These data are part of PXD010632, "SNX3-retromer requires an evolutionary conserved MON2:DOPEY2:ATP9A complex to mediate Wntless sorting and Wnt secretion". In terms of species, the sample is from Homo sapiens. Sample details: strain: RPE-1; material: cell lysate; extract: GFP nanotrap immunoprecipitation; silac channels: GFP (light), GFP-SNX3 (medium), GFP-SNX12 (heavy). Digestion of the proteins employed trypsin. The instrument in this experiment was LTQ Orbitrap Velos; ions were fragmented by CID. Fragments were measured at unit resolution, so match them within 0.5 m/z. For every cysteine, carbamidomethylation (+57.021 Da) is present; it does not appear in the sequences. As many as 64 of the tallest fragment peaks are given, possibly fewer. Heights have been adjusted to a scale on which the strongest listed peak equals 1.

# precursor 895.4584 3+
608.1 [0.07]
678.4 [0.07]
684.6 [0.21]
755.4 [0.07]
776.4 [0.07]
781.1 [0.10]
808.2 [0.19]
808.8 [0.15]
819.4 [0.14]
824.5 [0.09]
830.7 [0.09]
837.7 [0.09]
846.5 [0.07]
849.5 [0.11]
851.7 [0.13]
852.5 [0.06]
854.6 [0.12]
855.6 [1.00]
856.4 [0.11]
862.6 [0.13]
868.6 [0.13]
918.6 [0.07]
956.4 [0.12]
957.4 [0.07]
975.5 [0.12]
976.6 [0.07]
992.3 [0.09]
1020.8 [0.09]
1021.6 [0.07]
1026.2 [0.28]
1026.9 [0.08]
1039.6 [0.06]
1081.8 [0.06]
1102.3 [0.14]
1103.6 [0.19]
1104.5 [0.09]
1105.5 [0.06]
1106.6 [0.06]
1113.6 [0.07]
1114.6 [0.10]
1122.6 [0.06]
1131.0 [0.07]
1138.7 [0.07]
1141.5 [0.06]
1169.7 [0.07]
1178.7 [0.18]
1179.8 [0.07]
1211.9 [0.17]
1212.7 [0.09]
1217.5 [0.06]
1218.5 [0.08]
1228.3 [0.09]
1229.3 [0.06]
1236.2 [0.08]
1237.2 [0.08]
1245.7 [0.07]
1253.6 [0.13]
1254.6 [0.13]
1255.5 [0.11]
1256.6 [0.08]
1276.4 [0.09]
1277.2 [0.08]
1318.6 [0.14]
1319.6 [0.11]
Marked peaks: 1103.6 y8+ or b19-H2O++; 1178.7 y19++; 1318.6 y10+; 819.4 y6+; 1253.6 b11+; 851.7 y21+++; 956.4 y7+; 1319.6 y10+ iso1; 1228.3 y20++; 678.4 b6+; 957.4 y7+ iso1; 846.5 y13++; 776.4 b7-NH3+; 1122.6 b10-H2O+; 1217.5 y9+
Shortlist:
- K(+4)PVEGYDISFLITNFHTEQM(ox)YK(+4) (secure)
PTMs: a SILAC label on K1, oxidation on M20 and a SILAC label on K22; Formula: C123H174[2H]8N28O37S; Mass error: +3.4 ppm; Cleavages seen: 10 of 21; From protein: Actin-related protein 2/3 complex subunit 4 (ARPC4, P59998); Protein's organism: Homo sapiens; Observed mass: 2683.353 Da; Stretches of unproven order: E4-Y6, D7-S9, F10-L11, N14-F15, T17-K22